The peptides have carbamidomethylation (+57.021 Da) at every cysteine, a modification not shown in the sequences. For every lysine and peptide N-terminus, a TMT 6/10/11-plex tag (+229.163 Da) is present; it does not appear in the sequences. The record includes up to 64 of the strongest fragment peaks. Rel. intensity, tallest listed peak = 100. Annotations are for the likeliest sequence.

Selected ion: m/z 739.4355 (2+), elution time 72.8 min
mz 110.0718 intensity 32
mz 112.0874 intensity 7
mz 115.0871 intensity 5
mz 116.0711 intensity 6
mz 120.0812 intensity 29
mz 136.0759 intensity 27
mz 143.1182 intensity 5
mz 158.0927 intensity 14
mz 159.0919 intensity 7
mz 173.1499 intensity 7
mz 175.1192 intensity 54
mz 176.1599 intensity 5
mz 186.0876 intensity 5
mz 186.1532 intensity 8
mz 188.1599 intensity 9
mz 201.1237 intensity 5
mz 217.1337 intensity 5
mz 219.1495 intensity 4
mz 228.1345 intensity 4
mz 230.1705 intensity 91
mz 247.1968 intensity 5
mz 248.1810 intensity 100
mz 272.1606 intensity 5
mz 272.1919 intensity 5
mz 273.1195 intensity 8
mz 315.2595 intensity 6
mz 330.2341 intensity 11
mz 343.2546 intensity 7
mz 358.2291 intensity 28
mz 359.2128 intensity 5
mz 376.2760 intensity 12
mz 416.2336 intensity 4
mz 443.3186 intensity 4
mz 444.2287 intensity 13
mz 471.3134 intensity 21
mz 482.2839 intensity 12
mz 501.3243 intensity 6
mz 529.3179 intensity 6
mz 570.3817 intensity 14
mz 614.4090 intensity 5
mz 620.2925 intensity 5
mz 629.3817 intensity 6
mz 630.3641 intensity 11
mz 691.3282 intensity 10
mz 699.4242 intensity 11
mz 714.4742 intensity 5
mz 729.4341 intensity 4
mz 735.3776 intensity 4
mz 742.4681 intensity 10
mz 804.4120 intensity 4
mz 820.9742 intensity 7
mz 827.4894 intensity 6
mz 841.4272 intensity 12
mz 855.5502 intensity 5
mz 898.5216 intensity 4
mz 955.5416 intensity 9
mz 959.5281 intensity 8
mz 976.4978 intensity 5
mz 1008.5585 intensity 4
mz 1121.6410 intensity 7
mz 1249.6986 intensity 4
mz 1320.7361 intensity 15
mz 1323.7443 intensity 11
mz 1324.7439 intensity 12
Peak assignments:
175.1192 → y1 +R
358.2291 → b1 +Q
471.3134 → b2 +L
629.3817 → b4 +TG
742.4681 → b5 +L
855.5502 → b6 +I
158.0927 → y1-NH3
273.1195 → y2-NH3
330.2341 → a1
443.3186 → a2
714.4742 → a5
272.1606 → internal-LTG
112.0874 → R-NH3 immonium
136.0759 → Y immonium
230.1705 → whole tag
Candidate sequences: {"QLTGLIYGLDR": "99%"}
Modifications: only the fixed ones
Elemental formula: C64[13C]4H113N16[15N]O19
Matched intensity: 38%
Bond coverage: 6 of 10
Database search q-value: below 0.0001
Neutral mass: 1476.856 Da

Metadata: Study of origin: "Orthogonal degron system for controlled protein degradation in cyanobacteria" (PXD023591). Source species: Synechococcus elongatus PCC 7942 = FACHB-805. The sample: strain: PCC 7942; method: TMT labelling, nanoLC-MS/MS Q Exactive HF-X, HCD DDA; mixed conditions: uninduced, 2 h induced, 4 h induced degron system (3 replicates each). Digest: trypsin.